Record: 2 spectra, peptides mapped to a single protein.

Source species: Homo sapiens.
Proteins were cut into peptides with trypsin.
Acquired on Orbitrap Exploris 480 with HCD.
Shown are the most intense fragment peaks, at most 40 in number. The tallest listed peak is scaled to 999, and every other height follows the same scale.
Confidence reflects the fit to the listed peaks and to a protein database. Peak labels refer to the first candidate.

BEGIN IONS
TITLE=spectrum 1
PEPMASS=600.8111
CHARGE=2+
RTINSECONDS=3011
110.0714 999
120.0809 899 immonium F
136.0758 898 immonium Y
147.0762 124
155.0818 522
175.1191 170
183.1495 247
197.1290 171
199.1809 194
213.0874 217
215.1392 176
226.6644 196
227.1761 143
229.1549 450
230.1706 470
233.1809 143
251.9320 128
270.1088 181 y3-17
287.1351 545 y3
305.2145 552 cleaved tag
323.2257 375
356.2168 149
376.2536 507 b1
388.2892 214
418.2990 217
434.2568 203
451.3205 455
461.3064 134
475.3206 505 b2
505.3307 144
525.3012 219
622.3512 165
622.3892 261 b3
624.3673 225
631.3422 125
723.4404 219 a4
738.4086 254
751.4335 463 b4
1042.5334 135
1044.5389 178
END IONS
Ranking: {"[+304.2071]-AVFEYPGN": "95%"}

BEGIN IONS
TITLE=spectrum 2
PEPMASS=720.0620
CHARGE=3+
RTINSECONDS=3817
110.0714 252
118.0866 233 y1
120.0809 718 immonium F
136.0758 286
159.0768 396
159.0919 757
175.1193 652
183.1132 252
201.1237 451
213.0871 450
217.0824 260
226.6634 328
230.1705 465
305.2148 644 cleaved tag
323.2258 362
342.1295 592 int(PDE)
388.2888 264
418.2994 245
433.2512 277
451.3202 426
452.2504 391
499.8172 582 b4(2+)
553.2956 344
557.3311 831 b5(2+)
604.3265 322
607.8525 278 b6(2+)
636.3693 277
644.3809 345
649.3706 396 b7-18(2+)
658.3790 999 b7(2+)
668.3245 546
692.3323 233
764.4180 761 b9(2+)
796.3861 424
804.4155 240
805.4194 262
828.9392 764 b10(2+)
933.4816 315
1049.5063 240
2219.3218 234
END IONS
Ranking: {"[+304.2071]-GGFK[+304.2071]DTTPDELLSAV": "99%"}

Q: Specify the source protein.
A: 3-ketoacyl-CoA thiolase, peroxisomal (ACAA1, P09110).

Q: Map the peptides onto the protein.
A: GGFKDTTPDELLSAV (54-68), AVFEYPGN (417-424).

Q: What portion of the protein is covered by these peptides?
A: Of 424 residues, they cover 23 (5%).